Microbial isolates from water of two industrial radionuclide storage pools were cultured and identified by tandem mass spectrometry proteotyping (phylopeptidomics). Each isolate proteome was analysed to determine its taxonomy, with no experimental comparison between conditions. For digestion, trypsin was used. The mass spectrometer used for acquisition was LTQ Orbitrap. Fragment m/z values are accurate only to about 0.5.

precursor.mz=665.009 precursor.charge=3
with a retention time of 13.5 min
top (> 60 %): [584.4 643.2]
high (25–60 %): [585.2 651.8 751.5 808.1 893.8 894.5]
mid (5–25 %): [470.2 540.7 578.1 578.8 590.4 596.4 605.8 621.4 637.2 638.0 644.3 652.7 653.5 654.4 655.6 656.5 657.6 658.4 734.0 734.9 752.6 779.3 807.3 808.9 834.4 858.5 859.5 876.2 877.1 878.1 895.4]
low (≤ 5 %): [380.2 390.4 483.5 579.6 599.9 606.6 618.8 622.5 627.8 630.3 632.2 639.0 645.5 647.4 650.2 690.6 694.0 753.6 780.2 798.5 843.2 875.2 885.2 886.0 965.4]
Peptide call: LEHFTEGTLSVGNAAYKR, probability 90%
Mods: none
Chemical formula: C88H137N25O28
Monoisotopic mass: 1992.0065 Da
Share of listed intensity explained: 24%
Bonds covered: 6 of 17
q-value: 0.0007
Order not shown by the fragments: L1-E2, T5-E6, G7-L9, S10-V11, G12-R18
Fragment ions:
779.3,y7
965.4,y9
618.8,y12++
734.0,y14++
807.3,y15++
876.2,y16++
584.4,y16+++
380.2,b3
590.4,y11++ or y5-H2O
780.2,y7 13C